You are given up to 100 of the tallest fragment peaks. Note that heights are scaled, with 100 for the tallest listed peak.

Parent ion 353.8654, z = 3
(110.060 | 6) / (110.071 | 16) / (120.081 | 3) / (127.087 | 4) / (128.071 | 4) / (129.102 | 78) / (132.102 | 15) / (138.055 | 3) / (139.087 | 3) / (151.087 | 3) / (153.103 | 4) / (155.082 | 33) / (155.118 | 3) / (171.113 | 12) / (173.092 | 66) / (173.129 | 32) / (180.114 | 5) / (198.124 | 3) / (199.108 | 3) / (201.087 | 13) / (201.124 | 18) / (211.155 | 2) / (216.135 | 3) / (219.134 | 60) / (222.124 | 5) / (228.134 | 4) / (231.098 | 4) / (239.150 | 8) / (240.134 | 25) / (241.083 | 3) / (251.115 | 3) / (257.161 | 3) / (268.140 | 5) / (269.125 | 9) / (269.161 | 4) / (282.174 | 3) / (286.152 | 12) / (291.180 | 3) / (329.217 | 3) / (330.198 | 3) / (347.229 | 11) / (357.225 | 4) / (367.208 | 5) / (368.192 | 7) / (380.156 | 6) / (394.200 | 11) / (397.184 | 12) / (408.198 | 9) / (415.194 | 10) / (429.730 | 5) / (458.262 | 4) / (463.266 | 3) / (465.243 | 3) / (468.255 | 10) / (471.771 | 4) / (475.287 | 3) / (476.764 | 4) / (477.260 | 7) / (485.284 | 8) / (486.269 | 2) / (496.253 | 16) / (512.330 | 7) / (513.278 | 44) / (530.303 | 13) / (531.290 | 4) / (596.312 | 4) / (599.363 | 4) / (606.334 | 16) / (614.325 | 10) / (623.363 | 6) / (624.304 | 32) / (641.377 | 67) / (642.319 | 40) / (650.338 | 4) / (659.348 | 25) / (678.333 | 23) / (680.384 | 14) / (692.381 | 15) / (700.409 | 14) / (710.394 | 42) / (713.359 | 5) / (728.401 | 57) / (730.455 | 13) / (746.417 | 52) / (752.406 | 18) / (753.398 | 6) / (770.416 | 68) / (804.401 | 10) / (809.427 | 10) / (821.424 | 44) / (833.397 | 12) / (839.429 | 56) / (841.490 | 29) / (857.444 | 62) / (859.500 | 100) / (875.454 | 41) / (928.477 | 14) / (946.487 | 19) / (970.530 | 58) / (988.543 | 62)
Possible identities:
* AEERVQKSL (secure)
Modifications: none
Molecular formula: C44H78N14O16
Monoisotopic mass: 1058.5720 Da
Precursor mass error: +2.2 ppm
Explained intensity: 31%
Bonds covered: 7 of 8
Protein match: Plectin (PLEC, Q15149)
Protein positions: 2123-2131
Taxon: Homo sapiens
Fragment matches:
mz,ion
859.500,y7
173.092,a2
988.543,y8
219.134,y2
970.530,y8-H2O
513.278,internal-ERVQ
841.490,y7-H2O
201.124,y2-H2O
132.102,y1
928.477,b8
201.087,b2
730.455,y6
397.184,internal-EER-H2O
347.229,y3
415.194,internal-EER
512.330,internal-RVQK
713.359,b6
458.262,y4-NH3
329.217,y3-H2O
330.198,y3-NH3
475.287,y4

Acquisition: The analysed material came from Homo sapiens. The sample: material: primary tumor tissue (large intestine); clinical group: colorectal adenocarcinoma; extract: HLA class I peptides (W6/32 immunoprecipitation). The workflow contained no protease digestion step. Acquired on Orbitrap Ascend.